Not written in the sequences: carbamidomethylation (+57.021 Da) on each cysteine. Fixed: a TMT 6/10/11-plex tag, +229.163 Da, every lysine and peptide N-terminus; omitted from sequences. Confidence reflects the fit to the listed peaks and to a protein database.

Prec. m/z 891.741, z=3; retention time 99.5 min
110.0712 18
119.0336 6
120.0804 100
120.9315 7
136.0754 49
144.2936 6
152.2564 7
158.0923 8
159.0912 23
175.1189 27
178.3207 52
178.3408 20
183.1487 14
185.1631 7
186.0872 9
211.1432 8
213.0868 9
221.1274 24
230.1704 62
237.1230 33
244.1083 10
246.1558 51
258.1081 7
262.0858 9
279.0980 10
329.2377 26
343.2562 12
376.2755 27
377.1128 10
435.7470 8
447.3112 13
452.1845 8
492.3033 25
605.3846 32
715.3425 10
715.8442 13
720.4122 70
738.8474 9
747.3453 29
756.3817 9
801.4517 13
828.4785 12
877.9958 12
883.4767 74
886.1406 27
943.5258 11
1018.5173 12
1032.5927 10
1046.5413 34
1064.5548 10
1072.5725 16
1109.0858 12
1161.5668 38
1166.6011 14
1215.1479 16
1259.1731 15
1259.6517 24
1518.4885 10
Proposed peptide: VYIN(+0.98)YYDM(+15.99)NAANVGWNNSTFA (probable)
Chemical formula: C118[13C]4H170N27[15N]O38S | Protein match: Macrophage migration inhibitory factor (MIF, P14174) | Protein positions: 95-115 | Protein's organism: Homo sapiens | Neutral mass: 2672.201 Da | Residues whose order the peaks leave open: M8-T19, F20-A21
Marked peaks:
imm F 120.0804
imm Y 136.0754
NA-CO internal 158.0923
imm W 159.0912
NA internal 186.0872
cleaved tag 230.1704
y2 237.1230
GW internal 244.1083
M(+15.99)N internal 262.0858
N(+0.98)Y internal 279.0980
b1 329.2377
DM(+15.99)N internal 377.1128
b2 492.3033
b3 605.3846
b4 720.4122
b5 883.4767
b6 1046.5413
b7 1161.5668

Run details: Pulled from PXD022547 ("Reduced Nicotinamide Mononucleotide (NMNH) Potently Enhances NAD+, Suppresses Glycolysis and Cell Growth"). In terms of species, the sample is from Homo sapiens. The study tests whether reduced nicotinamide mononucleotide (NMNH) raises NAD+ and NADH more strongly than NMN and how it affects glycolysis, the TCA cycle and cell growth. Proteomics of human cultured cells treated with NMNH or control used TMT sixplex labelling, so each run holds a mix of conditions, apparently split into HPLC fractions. The sample: material: cultured cells. The protease used was trypsin. Fragmentation was carried out by HCD, with Orbitrap Fusion Lumos as the instrument.